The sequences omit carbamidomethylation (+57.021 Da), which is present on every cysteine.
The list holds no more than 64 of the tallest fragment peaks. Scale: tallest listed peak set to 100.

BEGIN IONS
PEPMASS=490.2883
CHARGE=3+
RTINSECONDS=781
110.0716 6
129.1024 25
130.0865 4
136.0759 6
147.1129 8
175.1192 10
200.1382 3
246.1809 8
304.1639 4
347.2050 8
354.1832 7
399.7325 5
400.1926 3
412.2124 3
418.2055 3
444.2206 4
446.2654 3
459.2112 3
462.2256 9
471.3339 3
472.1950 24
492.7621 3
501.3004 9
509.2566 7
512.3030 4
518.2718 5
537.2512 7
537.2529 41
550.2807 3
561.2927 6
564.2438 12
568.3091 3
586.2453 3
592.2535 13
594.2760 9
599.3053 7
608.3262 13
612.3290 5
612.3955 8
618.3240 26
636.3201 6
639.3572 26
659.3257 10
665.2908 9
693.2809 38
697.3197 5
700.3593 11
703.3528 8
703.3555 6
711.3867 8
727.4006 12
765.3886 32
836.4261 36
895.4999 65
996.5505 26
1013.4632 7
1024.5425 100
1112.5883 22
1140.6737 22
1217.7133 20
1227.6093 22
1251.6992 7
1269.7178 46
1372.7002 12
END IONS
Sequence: AKETGRPGLIAEVK
Match confidence: 90%
Other candidates: none
Theoretical neutral mass: 1467.8409 Da
Error: +1.5 ppm
Share of listed intensity explained: 15%
Bonds covered: 5 of 13
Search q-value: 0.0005
Source protein: indole-3-glycerol-phosphate synthase (CHLRE_13g602350v5, A0A2K3D197)
Protein positions: 116-129
Organism: Chlamydomonas reinhardtii
Residues the ladder does not order: A1-K2, T4-I10, A11-E12
Matched peaks: 129.1024 y1-H2O, 130.0865 y1-NH3, 147.1129 y1, 200.1382 b2, 246.1809 y2, 412.2124 b4-H2O, 446.2654 y4, 512.3030 b10^2, 1140.6737 y11, 1251.6992 y12-H2O, 1269.7178 y12

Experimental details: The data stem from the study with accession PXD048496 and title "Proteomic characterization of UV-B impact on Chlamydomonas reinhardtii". The sample was sourced from Chlamydomonas reinhardtii. enzyme=trypsin. The experiment used Q Exactive HF as its mass spectrometer.